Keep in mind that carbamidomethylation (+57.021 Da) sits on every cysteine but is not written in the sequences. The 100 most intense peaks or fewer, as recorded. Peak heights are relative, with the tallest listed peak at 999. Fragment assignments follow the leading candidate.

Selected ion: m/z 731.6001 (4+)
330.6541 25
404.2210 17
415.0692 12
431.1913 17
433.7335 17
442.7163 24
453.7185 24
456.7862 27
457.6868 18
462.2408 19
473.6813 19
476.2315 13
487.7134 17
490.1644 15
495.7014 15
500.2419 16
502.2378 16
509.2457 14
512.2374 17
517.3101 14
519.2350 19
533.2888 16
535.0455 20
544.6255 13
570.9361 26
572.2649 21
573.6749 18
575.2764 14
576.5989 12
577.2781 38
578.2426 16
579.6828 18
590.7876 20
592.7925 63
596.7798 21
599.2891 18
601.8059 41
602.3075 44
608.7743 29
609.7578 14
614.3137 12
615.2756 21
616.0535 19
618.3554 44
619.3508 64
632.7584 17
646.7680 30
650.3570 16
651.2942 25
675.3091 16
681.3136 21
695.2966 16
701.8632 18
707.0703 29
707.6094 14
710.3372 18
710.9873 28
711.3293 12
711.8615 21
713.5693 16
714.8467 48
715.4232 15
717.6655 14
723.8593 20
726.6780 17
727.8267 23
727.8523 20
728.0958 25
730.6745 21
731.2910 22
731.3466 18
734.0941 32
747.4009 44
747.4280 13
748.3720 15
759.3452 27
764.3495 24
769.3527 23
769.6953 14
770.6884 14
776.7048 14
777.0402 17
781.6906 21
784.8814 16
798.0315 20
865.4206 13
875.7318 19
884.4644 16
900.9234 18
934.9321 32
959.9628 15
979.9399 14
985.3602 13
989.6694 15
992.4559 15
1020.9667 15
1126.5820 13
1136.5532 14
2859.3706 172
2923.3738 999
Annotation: y4 404.2210, y8-H2O²⁺ 433.7335, y9-H2O²⁺ 462.2408, b13³⁺ 476.2315, y5 517.3101, y12-NH3²⁺ 590.7876, y6 618.3554, y7 747.4009, b22³⁺ 769.3527, y16²⁺ 784.8814, y8 884.4644, b18²⁺ 934.9321, y11 1126.5820, prec 2923.3738
Putative IDs:
* SM(+15.99)NNVGRPTRPEAANDAANGHETLTGAR (90%)
PTMs: oxidation on M2
Elemental formula: C116H191N43O44S
Error: -1.3 ppm
Share of listed intensity explained: 40%
Bond coverage: 9 of 27
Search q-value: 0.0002
Protein: Probable glycine dehydrogenase (decarboxylating) subunit 2 (gcvPB, A0A0H3CCC5)
Observed mass: 2922.371 Da
Stretches of unproven order: S1-E12, A14-A17, N19-G20, T25-R28

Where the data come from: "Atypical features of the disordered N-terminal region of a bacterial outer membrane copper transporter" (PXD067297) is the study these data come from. Taxonomy: Caulobacter vibrioides NA1000. Experimental condition: strain: NA1000; medium: PYE. Digestion was done with trypsin. Instrument of acquisition: timsTOF Pro.